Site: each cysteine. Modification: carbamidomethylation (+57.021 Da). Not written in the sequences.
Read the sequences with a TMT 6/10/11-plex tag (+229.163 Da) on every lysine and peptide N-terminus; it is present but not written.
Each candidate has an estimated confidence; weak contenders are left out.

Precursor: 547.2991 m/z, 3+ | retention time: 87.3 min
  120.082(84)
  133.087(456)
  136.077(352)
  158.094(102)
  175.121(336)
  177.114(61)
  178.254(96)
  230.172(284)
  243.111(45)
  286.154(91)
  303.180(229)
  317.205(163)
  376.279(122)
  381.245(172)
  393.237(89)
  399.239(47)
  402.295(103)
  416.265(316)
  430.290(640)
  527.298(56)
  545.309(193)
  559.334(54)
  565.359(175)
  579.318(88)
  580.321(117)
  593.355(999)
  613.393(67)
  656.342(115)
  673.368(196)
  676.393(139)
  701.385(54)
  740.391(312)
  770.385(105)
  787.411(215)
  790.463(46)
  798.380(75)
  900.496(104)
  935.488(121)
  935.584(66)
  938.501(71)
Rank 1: SLYM[Oxidation]LNQELGAR (very high, 99%)
PTMs: oxidation on M4
Elemental formula: C68[13C]4H119N18[15N]O22S
Theoretical neutral mass: 1638.8602 Da
Precursor mass error: +9.3 ppm
Explained intensity: 74%
Bond coverage: 10 of 11
From protein: Ferritin (Dhaf_2260, B8FST0)
Location: 150-161
Neutral mass: 1638.875 Da
Residues the ladder does not order: G10-A11
Assigned peaks: 593.355 = b3; 430.290 = b2; 136.077 = Imm-Y; 175.121 = y1; 416.265 = y4; 740.391 = b4; 230.172 = intact tag; 303.180 = y3; 787.411 = y7; 673.368 = y6; 545.309 = y5; 565.359 = a3; 317.205 = b1; 676.393 = b4-64; 656.342 = y6-17; 770.385 = y7-17; 900.496 = y8; 402.295 = a2; 158.094 = y1-17; 286.154 = y3-17; 527.298 = y5-18; 399.239 = y4-17; 243.111 = internal-NQ

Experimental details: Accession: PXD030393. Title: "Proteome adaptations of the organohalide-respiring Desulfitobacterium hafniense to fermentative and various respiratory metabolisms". The biological source of the sample is Desulfitobacterium hafniense DCB-2. Sample conditions: strain: DCB-2; material: cells; extract: OFF-Gel peptide fraction; fraction: 06. The proteins were cleaved with trypsin. Fragment spectra were generated by HCD and measured on Orbitrap Fusion Lumos.